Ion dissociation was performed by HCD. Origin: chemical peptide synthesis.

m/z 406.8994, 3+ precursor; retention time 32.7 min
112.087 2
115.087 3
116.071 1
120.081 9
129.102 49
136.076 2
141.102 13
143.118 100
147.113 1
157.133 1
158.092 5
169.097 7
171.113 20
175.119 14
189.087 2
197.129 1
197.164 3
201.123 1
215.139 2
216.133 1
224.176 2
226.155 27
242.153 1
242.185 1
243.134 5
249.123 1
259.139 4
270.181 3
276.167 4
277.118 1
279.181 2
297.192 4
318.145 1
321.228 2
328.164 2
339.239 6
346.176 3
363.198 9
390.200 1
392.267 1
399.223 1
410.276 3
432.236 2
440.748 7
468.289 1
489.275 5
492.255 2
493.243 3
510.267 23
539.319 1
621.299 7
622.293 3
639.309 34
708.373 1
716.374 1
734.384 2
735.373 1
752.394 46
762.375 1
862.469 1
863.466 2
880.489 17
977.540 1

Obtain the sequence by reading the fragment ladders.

With m/z 406.8994 and charge 3+, the precursor has a neutral mass of 1217.676 Da.

y series from the C-terminal end, starting value H2O + H+ (19.018):
y1 175.119: +156.101 = R
y2 276.167: +101.048 = T
y3 363.198: +87.031 = S
y4 510.267: +147.069 = F
y5 639.309: +129.042 = E
y6 752.394: +113.085 = L/I
y7 880.489: +128.095 = K
y8 977.540: +97.051 = P
Step from the final y ion to the whole peptide (MH+): 241.14 = a gap that fits L/I + Q (order open)

Reading the b ions from the N-terminus, with a proton (1.007) as the start:
b2 171.113: +170.106 = a gap that fits A + V, or G + L/I (order open)
b3 242.153: +71.040 = A

From these steps alone: [170.106]APKLEFSTR. Mass does not tell L from I, so L stands for either.

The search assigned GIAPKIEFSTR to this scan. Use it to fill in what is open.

- GI: calculated 170.106, observed 170.106
The whole peptide comes to 1217.677 Da, against 1217.676 measured.

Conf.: very high
Ions assigned: 175.119 (y1+) | 276.167 (y2+) | 363.198 (y3+) | 510.267 (y4+) | 639.309 (y5+) | 752.394 (y6+) | 880.489 (y7+) | 440.748 (y7++) | 977.540 (y8+) | 489.275 (y8++) | 171.113 (b2+) | 242.153 (b3+) | 158.092 (y1-NH3+) | 259.139 (y2-NH3+) | 346.176 (y3-NH3+) | 492.255 (y4-H2O+) | 493.243 (y4-NH3+) | 621.299 (y5-H2O+) | 734.384 (y6-H2O+) | 735.373 (y6-NH3+) | 863.466 (y7-NH3+) | 432.236 (y7-NH3++) | 143.118 (a2+) | 141.102 (int AP-CO) | 169.097 (int AP) | 189.087 (int ST) | 215.139 (int IE-CO) | 226.155 (int PK) | 242.185 (int KI) | 243.134 (int IE) | 249.123 (int EF-CO) | 277.118 (int EF) | 297.192 (int APK) | 339.239 (int PKI) | 390.200 (int IEF) | 410.276 (int IAPK) | 112.087 (imm R-NH3) | 120.081 (imm F)